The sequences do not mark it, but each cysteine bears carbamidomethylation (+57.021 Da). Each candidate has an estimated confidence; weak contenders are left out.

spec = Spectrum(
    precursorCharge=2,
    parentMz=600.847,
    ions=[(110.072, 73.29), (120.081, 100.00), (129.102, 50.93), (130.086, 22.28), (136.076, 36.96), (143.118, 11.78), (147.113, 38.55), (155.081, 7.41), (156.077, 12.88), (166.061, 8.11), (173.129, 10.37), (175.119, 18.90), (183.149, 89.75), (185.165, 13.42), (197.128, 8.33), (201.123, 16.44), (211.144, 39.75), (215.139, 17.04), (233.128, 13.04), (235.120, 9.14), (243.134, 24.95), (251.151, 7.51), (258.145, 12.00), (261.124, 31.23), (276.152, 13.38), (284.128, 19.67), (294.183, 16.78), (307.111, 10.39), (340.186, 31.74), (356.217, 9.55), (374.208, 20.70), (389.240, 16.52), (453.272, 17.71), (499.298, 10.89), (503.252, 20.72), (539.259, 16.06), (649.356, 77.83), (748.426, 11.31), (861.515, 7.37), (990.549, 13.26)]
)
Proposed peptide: PLELVPYLEK
How sure: very high
Mods: none
Explained intensity: 63%
Bond coverage: 7 of 9
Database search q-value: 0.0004
Neutral mass: 1199.679 Da
Peptide ends: one end was not made by the enzyme
Annotation:
  129.102 y1-H2O+
  130.086 y1-NH3+
  136.076 imm. Y
  147.113 y1+
  183.149 a2+
  197.128 int(VP)
  211.144 b2+
  215.139 int(LE-CO)
  233.128 int(PY-CO)
  243.134 int(LE)
  258.145 y2-H2O+
  261.124 int(PY)
  276.152 y2+
  340.186 b3+
  356.217 int(LEL)
  374.208 int(PYL)
  389.240 y3+
  453.272 b4+
  503.252 int(PYLE)
  649.356 y5+
  748.426 y6+
  861.515 y7+
  990.549 y8+

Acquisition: Organisms in this study: Spodoptera frugiperda and Trichoplusia ni. Conditions of this sample: strain: Sf21; material: cells; extract: tryptic peptides, high pH reversed-phase prefractionated; method: MaxQuant Andromeda peak list, HCD FTMS. Cleaved with trypsin. Fragment m/z values are singly charged equivalents where a charge could be assigned, and as recorded otherwise.